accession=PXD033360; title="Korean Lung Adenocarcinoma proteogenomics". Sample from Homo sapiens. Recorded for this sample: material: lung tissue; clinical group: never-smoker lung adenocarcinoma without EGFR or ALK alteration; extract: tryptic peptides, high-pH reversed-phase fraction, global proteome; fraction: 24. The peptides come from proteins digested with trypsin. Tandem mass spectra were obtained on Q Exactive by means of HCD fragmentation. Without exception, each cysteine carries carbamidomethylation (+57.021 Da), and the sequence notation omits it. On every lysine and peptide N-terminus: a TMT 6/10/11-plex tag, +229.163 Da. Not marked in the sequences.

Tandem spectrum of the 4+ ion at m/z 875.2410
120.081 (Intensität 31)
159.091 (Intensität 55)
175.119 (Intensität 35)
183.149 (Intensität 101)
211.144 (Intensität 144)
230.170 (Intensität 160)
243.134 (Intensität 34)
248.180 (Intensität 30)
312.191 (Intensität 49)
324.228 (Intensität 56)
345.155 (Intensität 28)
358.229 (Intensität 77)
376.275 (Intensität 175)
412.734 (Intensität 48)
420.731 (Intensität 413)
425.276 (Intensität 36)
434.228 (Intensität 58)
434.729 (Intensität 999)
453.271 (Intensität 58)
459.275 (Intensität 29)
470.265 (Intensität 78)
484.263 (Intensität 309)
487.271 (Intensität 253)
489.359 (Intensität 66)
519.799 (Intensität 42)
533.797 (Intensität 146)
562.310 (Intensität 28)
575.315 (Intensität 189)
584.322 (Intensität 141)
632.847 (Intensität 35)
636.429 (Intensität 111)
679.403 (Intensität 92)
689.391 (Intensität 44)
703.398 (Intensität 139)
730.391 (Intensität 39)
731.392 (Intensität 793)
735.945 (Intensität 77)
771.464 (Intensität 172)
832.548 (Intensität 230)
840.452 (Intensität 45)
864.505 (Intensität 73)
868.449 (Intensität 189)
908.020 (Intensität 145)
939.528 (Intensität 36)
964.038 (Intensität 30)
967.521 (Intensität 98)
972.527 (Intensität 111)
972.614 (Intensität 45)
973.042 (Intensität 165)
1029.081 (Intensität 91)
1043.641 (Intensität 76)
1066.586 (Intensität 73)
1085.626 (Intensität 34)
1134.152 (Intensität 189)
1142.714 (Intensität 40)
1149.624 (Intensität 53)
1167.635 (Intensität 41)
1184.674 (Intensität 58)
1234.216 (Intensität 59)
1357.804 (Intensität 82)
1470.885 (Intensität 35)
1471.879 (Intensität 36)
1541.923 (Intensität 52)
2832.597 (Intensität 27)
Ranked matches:
  QEPFHVVTPLLESWALSQVAGM(ox)PVFLK: 99%
Modified residues: oxidation on M22
Elemental formula: C159[13C]8H259N35[15N]2O42S
Monoisotopic mass: 3496.9198 Da
Error: +4.3 ppm
Matched intensity: 71%
Backbone bonds with an ion: 14 of 26
Source protein: Serine dehydratase-like (SDSL, Q96GA7)
Position in protein: 11-37
Organism: Homo sapiens
Matched peaks:
ion	m/z
imm(F)	120.08
imm(W)	159.09
internal PL-28	183.15
internal PL	211.14
cleaved tag	230.17
internal LE	243.13
internal TPL	312.19
internal PLL	324.23
internal SWA	345.16
b1	358.23
y1	376.28
internal TPLL	425.28
b5^2	434.73
internal PLLE	453.27
a2	459.28
b6^2	484.26
b2	487.27
y2	489.36
b7^2	533.80
b8-18^2	575.32
b3	584.32
b9^2	632.85
y3	636.43
b10^2	689.39
a4	703.40
b4	731.39
y5	832.55
a5	840.45
b5	868.45
a6	939.53
b6	967.52
y8-64	1043.64
b7	1066.59
y9-64	1142.71
b8-18	1149.62
b8	1167.64
y11-64	1357.80
y12-64	1470.89
y12-64 iso1	1471.88
y13-64	1541.92